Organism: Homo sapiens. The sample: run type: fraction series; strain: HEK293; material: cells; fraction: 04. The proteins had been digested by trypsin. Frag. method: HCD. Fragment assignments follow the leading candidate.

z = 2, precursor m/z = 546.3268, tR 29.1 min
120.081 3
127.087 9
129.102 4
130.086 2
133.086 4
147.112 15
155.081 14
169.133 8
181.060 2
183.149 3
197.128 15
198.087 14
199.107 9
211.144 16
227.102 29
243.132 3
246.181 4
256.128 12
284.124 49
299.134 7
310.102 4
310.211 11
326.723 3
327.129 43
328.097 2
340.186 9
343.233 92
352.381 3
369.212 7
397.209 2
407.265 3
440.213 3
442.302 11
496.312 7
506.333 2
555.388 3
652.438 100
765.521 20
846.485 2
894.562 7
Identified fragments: 652.438 -> y6; 343.233 -> y3; 327.129 -> b3; 227.102 -> PE internal; 765.521 -> y7; 211.144 -> LP internal; 197.128 -> VP internal; 147.112 -> y1; 198.087 -> b2; 442.302 -> y4; 310.211 -> PLV internal; 340.186 -> PEL internal; 199.107 -> PE-CO internal; 169.133 -> VP-CO internal; 894.562 -> y8; 299.134 -> a3; 496.312 -> y9^2; 246.181 -> y2; 129.102 -> y1-H2O; 183.149 -> LP-CO internal; 440.213 -> b4; 243.132 -> EL internal; 407.265 -> PLVP internal; 555.388 -> y5; 326.723 -> y6^2; 506.333 -> PLVPV internal; 130.086 -> y1-NH3
Leading candidate: (+43.01)-GPELPLVPVK
ID confidence: 99%
Mods: carbamylation on the N-terminus; Monoisotopic mass: 1090.6386 Da; Bond coverage: 9 of 9; Protein: U5 small nuclear ribonucleoprotein 40 kDa protein (SNRNP40, Q96DI7); Position in protein: 9-18; Organism: Homo sapiens; Neutral mass: 1090.639 Da; Order not shown by the fragments: none